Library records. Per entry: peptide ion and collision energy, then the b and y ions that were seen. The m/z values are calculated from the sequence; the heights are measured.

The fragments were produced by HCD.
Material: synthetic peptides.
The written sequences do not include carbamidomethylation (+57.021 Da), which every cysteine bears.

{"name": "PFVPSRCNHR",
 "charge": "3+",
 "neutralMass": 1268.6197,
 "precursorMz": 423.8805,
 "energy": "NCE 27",
 "MZ": [175.119,245.128,344.197,463.722,513.257,528.282,586.791],
 "height": [16,29,4,84,69,1,100],
 "label": ["y1","b2","b3","y7++","y8++","b5","y9++"]}

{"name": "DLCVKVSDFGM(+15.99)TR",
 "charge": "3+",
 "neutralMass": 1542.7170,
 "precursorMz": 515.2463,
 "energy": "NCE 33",
 "MZ": [175.119,212.105,229.118,240.615,276.167,314.150,389.149,401.710,423.202,480.223,488.217,528.761,578.295,616.312,627.292,658.310,715.381,742.319,802.413,829.351,917.440,928.419,1056.514],
 "height": [10,2,39,3,16,15,30,2,14,100,5,55,25,3,68,93,11,24,4,86,18,61,21],
 "label": ["y1","y3++","b2","y4++","y2","y5++","b3","b7++","y3","y4","b4","y9++","y10++","b5","y5","y11++","b6","y6","b7","y7","b8","y8","y9"]}

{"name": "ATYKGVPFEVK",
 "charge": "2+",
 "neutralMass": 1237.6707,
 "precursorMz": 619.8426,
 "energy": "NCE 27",
 "MZ": [147.113,173.092,246.181,359.200,375.224,452.269,464.250,497.256,521.272,533.800,584.324,619.345,620.340,718.413,775.435,864.461,903.530,993.504,1066.593,1092.572],
 "height": [7,2,12,1,2,3,2,1,3,8,5,27,100,2,22,2,8,11,4,4],
 "label": ["y1","b2","y2","b7++","y3","y8++","b4","b9++","b5","y9++","y10++","y5","b6","y6","y7","b8","y8","b9","y9","b10"]}

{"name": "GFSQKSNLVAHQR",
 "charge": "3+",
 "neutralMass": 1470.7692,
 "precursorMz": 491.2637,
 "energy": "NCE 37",
 "MZ": [175.119,205.097,220.622,256.140,292.129,303.178,305.675,419.238,420.188,440.236,462.754,511.274,526.802,548.283,590.831,610.342,634.347,635.315,723.426,749.358,837.469,862.442,924.501,1052.596],
 "height": [17,14,13,7,3,17,2,1,1,30,3,100,11,2,1,42,6,3,11,14,11,9,24,8],
 "label": ["y1","b2","y3++","y4++","b3","y2","y5++","y7++","b4","y3","y8++","y4","y9++","b5","y10++","y5","y11++","b6","y6","b7","y7","b8","y8","y9"]}

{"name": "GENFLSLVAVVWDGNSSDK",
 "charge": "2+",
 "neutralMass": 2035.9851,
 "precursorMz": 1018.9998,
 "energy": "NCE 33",
 "MZ": [147.113,301.114,349.172,436.204,448.183,550.247,607.268,722.295,908.374,1007.443,1106.511,1177.548,1276.617,1476.733],
 "height": [13,42,17,14,21,14,76,53,79,83,48,100,56,25],
 "label": ["y1","b3","y3","y4","b4","y5","y6","y7","y8","y9","y10","y11","y12","y14"]}

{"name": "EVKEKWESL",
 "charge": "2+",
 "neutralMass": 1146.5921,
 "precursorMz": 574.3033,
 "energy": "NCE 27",
 "MZ": [132.102,219.134,229.118,348.177,357.213,400.719,460.248,465.240,486.256,508.756,509.782,534.256,614.351,662.351,791.393,800.430,919.488,929.473,1016.505,1018.557],
 "height": [28,93,17,8,5,3,100,10,20,44,63,12,7,32,57,12,77,23,10,2],
 "label": ["y1","y2","b2","y3","b3","b6++","y7++","b7++","b4","b8++","y8++","y4","b5","y5","y6","b6","y7","b7","b8","y8"]}

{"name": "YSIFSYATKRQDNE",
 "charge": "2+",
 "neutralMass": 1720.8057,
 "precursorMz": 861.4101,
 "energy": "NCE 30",
 "MZ": [148.060,251.103,364.187,606.286,661.290,679.820,730.862,736.362,779.878,787.884,789.385,890.433,961.470,1124.533,1211.565,1358.634],
 "height": [24,49,25,36,49,93,38,62,50,28,19,52,72,51,100,73],
 "label": ["y1","b2","b3","y10++","y5","y11++","b12++","y12++","y13++","b13++","y6","y7","y8","y9","y10","y11"]}

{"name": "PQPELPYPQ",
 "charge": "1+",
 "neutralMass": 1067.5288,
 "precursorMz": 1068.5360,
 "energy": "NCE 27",
 "MZ": [147.076,226.119,244.129,323.171,407.193,452.214,504.245,565.298,617.329,662.351,825.414,843.425,922.467,971.483],
 "height": [1,51,100,3,7,33,96,87,24,16,65,88,6,3],
 "label": ["y1","b2","y2","b3","y3","b4","y4","b5","y5","b6","b7","y7","b8","y8"]}

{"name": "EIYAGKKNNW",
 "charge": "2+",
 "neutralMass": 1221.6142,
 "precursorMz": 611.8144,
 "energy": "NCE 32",
 "MZ": [205.097,243.134,319.140,373.701,406.197,409.219,490.751,509.769,547.293,561.278,689.373,746.394,817.432,904.489,980.495,1018.532],
 "height": [16,74,9,12,20,26,100,18,18,32,9,78,79,6,95,10],
 "label": ["y1","b2","y2","y6++","b3","y7++","y8++","b9++","y9++","y4","y5","y6","y7","b8","y8","b9"]}

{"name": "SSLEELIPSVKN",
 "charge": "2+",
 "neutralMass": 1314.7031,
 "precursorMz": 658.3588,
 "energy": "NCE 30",
 "MZ": [133.061,175.071,261.156,288.155,360.224,417.198,447.256,544.309,546.241,657.393,659.325,770.477,772.409,869.461,899.520,956.494,1028.562,1055.562,1141.646],
 "height": [2,5,22,5,4,8,4,100,10,19,14,10,3,1,15,1,12,1,2],
 "label": ["y1","b2","y2","b3","y3","b4","y4","y5","b5","y6","b6","y7","b7","b8","y8","b9","y9","b10","y10"]}

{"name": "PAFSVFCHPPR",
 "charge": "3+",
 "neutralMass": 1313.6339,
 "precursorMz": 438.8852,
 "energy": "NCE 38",
 "MZ": [169.097,175.119,253.645,272.172,316.166,333.661,369.224,403.198,407.195,456.729,502.266,506.283,666.314,813.382,912.451,999.483],
 "height": [37,55,8,20,18,6,100,5,8,3,4,30,25,41,13,16],
 "label": ["b2","y1","y4++","y2","b3","y5++","y3","b4","y6++","y7++","b5","y4","y5","y6","y7","y8"]}

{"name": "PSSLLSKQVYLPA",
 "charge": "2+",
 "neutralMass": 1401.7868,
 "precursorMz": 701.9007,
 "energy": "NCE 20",
 "MZ": [185.092,187.108,272.124,300.192,357.213,385.208,421.243,463.255,470.777,498.292,552.308,562.324,585.324,608.850,657.377,690.382,713.419,818.477,841.478,905.509,940.546,1018.593,1103.609,1131.677,1216.694,1218.709,1305.741],
 "height": [1,100,1,10,1,3,1,1,1,6,6,1,6,15,5,1,1,1,1,3,4,1,8,1,59,1,1],
 "label": ["b2","y2","b3","y3","b7++","b4","b8++","y4","b9++","b5","b10++","y5","b6","b11++","b12++","y6","b7","y7","b8","y8","b9","y9","b10","y10","b11","y11","y12"]}

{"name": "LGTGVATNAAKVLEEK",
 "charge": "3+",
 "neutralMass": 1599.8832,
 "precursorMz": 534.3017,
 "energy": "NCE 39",
 "MZ": [147.113,171.113,203.103,276.155,329.182,373.226,405.198,501.285,518.282,551.809,587.327,617.350,636.862,665.372,744.407,745.445,816.483,887.520,1001.563,1102.610,1173.647],
 "height": [100,92,12,60,16,7,19,8,42,32,57,53,10,19,12,36,38,28,24,29,23],
 "label": ["y1","b2","y3++","y2","b4","y6++","y3","y9++","y4","y10++","y11++","y5","y12++","y13++","y15++","y6","y7","y8","y9","y10","y11"]}